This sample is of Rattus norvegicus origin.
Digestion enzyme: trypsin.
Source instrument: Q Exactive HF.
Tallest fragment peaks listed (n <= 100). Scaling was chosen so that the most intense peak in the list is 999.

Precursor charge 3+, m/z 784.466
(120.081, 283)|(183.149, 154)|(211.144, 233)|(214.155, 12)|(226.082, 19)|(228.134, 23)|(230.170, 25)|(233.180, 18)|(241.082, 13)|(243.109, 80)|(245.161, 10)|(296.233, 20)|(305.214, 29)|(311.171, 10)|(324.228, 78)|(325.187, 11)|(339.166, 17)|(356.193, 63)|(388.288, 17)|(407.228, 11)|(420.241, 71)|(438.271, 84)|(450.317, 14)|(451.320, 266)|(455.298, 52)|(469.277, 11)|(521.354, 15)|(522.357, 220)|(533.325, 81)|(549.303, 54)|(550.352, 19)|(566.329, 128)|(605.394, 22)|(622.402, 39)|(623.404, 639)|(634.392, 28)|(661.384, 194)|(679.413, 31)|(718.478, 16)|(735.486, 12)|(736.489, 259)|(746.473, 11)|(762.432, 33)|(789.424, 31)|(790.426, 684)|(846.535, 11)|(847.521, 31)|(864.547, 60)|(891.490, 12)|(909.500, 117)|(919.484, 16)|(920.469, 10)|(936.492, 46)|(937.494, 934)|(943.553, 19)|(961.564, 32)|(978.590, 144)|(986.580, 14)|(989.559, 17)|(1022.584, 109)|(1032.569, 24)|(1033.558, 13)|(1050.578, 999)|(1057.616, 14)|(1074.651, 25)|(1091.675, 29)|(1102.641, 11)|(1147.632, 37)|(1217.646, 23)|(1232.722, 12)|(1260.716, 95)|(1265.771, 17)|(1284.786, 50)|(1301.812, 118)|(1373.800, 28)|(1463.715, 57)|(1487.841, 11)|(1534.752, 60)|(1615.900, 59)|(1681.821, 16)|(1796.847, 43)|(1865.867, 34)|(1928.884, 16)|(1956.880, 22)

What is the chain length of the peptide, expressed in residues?
The peptide is 15 residues long.

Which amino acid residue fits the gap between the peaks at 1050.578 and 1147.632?
The step is 97.054; proline (P) has residue mass 97.053 and matches it.

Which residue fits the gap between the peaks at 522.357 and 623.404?
A gap of 101.047 fits threonine (T), residue mass 101.048.

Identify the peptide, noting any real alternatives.
[TMTpro]-DLQEFIPLINQITAK[TMTpro] - confident

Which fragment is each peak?
m/z 1050.578: b6
m/z 937.494: b5
m/z 790.426: b4
m/z 623.404: y3
m/z 120.081: imm F
m/z 451.320: y1
m/z 736.489: y4
m/z 211.144: internal IP
m/z 522.357: y2
m/z 661.384: b3
m/z 183.149: internal IP-CO
m/z 978.590: y6
m/z 566.329: internal PLINQ
m/z 1301.812: y9
m/z 909.500: a5
m/z 1022.584: a6
m/z 1260.716: b8
m/z 438.271: internal PLIN
m/z 533.325: b2
m/z 243.109: internal NQ
m/z 324.228: internal IPL
m/z 420.241: b1
m/z 356.193: internal INQ
m/z 864.547: y5
m/z 1615.900: b11
m/z 1284.786: y9-NH3
m/z 1147.632: b7
m/z 762.432: a4
m/z 961.564: y6-NH3
m/z 847.521: y5-NH3
m/z 679.413: internal PLINQI
m/z 305.214: whole tag
m/z 1091.675: y7
m/z 1373.800: b9
m/z 1074.651: y7-NH3
m/z 1032.569: b6-H2O
m/z 228.134: internal IN
m/z 605.394: y3-H2O
m/z 919.484: b5-H2O
m/z 718.478: y4-H2O
m/z 1033.558: b6-NH3
m/z 1232.722: a8
m/z 1487.841: b10
m/z 846.535: y5-H2O
m/z 469.277: internal LINQ
m/z 920.469: b5-NH3

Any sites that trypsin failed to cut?
It has none.

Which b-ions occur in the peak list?
b1, b2, b3, b4, b5, b6, b7, b8, b9, b10 and b11.

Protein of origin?
Exportin-T (Xpot, A0A8I5ZT11), residues 738 to 752.